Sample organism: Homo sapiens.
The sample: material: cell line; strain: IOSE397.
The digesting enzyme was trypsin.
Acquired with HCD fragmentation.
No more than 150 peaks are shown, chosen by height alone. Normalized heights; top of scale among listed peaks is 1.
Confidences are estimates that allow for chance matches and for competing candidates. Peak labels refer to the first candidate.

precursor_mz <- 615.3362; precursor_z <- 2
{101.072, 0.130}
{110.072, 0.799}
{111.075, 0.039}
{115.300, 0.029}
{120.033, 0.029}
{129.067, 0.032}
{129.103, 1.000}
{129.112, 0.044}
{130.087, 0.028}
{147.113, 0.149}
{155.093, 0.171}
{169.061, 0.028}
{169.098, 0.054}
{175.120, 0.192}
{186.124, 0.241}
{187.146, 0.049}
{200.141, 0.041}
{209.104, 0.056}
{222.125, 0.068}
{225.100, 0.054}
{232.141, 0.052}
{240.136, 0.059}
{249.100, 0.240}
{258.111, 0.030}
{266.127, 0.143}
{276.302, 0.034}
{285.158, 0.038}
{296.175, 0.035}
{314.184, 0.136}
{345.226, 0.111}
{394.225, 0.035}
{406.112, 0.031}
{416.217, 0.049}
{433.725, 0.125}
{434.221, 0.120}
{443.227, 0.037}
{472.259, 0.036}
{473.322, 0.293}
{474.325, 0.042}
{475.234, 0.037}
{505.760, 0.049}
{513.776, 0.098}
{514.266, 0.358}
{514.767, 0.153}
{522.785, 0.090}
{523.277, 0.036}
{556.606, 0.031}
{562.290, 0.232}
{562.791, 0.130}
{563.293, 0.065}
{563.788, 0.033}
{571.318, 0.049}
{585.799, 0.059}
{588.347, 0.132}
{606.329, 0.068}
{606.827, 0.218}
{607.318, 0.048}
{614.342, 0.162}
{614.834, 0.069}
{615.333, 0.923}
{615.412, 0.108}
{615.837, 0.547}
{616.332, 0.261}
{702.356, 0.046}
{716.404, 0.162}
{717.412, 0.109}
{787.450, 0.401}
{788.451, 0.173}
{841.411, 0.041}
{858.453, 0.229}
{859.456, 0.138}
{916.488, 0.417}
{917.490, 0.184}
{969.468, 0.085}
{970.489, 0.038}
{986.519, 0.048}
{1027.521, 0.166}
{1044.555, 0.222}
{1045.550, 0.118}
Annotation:
101.072,Q immonium
169.098,b2-17
175.120,y1
186.124,b2
232.141,y2
258.111,int(QE)
296.175,b3-18
314.184,b3
345.226,y3
394.225,y7^2+
434.221,b8-18^2+
443.227,b4
473.322,y4
474.325,y4 iso1
513.776,y9-18^2+
514.266,b5
522.785,y9^2+
571.318,y5-17
588.347,y5
606.329,p-18^2+
606.827,p-17^2+
615.333,p^2+
615.837,p^2+ iso1
716.404,y6
717.412,y6 iso1
787.450,y7
788.451,y7 iso1
916.488,y8
917.490,y8 iso1
1027.521,y9-17
1044.555,y9
1045.550,y9 iso1
Hits:
  GKQEAQDKLGR	very high, 99%
Formula: C50H88N18O18 | Calculated monoisotopic mass: 1228.6524 Da | Intensity explained: 52% | Bonds covered: 9 of 10 | Protein match: Intersectin-1 (ITSN1, Q15811) | Residues: 697-707 | Taxon: Homo sapiens | Residues whose order the peaks leave open: G1-K2